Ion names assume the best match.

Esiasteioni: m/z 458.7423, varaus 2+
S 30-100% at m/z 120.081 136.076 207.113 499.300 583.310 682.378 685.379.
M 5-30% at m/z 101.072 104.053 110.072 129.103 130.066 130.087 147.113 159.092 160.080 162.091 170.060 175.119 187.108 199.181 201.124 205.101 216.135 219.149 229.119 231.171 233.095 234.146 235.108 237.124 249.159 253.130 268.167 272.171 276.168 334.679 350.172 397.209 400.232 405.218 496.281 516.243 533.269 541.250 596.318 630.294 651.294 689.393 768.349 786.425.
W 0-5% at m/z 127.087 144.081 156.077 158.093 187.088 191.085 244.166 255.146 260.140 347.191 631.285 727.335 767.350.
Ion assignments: y1 at 147.11, y2 at 234.15, y3 at 397.21, y4 at 496.28, y5 at 583.31, y6 at 682.38, b2 at 235.11, y1-H2O at 129.10, y1-NH3 at 130.09, y2-H2O at 216.14, a2 at 207.11, int(SVY) at 350.17, imm(F) at 120.08, imm(Y) at 136.08
Top hit: SFVSVYSK
Conf.: firm, 99%
Competing matches: none in contention
Elemental formula: C43H65N9O13 | Monoisotopic mass: 915.4702 Da | Error: -0.1 ppm | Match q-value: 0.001 | Termini: one end was not made by the enzyme

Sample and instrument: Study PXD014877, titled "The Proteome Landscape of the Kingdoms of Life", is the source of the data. Sample conditions: organism: Gallus gallus; fraction: high-pH fraction 7. The proteins were cleaved with trypsin. Recorded with HCD fragmentation (instrument: Q Exactive).